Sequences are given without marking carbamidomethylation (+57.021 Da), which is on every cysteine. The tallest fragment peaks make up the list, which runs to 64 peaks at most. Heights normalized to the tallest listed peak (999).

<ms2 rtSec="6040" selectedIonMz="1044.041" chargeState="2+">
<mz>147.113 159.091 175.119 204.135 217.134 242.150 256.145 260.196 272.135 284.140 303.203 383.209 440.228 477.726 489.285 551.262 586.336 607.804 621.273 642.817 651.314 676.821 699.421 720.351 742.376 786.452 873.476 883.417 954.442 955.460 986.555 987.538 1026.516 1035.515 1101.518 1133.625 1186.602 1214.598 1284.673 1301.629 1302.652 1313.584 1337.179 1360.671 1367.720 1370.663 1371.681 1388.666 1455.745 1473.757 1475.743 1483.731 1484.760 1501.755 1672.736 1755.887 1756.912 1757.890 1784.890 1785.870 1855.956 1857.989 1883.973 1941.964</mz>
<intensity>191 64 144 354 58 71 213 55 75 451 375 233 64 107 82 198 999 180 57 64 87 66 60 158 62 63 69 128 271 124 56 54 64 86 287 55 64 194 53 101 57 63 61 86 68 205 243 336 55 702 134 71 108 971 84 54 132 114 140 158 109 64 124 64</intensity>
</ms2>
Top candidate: RDWYVYAFLSSLPWVGK
How sure: 0.99
Not ruled out: nothing close
Formula: C103H143N23O24; Monoisotopic mass: 2086.0676 Da; Explained intensity: 79%; Bond coverage: 14 of 16; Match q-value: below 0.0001
Assigned peaks: {"y1": 147.113, "y2": 204.135, "y3": 303.203, "y4": 489.285, "y5": 586.336, "y6": 699.421, "y7": 786.452, "y8": 873.476, "y9": 986.555, "y10": 1133.625, "y12": 1367.720, "b2": 272.135, "b4": 621.273, "b5": 720.351, "b6": 883.417, "b7": 954.442, "b8": 1101.518, "b8^2": 551.262, "b9": 1214.598, "b9^2": 607.804, "b10": 1301.629, "b10^2": 651.314, "b11": 1388.666, "b12": 1501.755, "b14": 1784.890, "b15": 1883.973, "b10-NH3^2": 642.817, "b11-H2O": 1370.663, "b12-H2O": 1483.731, "b12-H2O^2": 742.376, "a9": 1186.602, "a11": 1360.671, "a12": 1473.757, "a15": 1855.956, "p-NH3^2": 1035.515, "int PW-CO": 256.145, "int PW": 284.140, "int PWV": 383.209, "int PWVG": 440.228, "imm. W": 159.091}

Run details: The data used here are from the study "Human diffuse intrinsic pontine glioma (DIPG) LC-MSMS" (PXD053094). The sample was sourced from Homo sapiens. The sample: material: anti-Flag immunoprecipitate from whole-cell lysate; extract: Flag affinity pull-down, SDS-PAGE gel bands. The digestion used trypsin. Measured on Q Exactive HF (HCD).